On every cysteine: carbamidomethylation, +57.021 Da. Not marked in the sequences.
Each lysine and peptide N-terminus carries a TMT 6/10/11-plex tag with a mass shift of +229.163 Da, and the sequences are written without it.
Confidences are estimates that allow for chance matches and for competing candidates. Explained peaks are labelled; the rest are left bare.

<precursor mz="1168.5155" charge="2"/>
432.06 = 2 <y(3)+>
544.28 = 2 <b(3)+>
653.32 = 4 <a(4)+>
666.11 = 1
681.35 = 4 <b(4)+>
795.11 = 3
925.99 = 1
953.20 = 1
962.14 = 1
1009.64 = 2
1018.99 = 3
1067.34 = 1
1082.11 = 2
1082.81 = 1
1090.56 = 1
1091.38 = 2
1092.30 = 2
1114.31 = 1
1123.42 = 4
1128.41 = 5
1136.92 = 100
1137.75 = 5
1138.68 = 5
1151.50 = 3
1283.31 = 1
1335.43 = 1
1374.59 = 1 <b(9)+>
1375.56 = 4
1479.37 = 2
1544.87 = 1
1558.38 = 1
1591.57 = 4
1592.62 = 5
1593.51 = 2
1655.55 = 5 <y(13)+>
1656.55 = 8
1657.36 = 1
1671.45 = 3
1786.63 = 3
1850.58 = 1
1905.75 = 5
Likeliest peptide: AWGHPCEM(+15.99)CPAQPHPCR
Est. probability: 0.90
Alternatives: none
Modified residues: oxidation on M8
Molecular formula: C95[13C]4H147N30[15N]O27S4
Monoisotopic mass: 2335.0070 Da
Intensity explained: 9%
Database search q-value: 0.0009
From protein: Fibrillin-1 (FBN1, P35555)
Protein positions: 216-232
Order not shown by the fragments: A1-G3, P5-C9, P10-H14, P15-R17

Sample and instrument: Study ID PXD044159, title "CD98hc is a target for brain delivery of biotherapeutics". Taxon: Homo sapiens. Digestion enzyme: trypsin. For these measurements the instrument was Orbitrap Fusion and fragmentation was done by CID. Fragment m/z values are accurate only to about 0.5.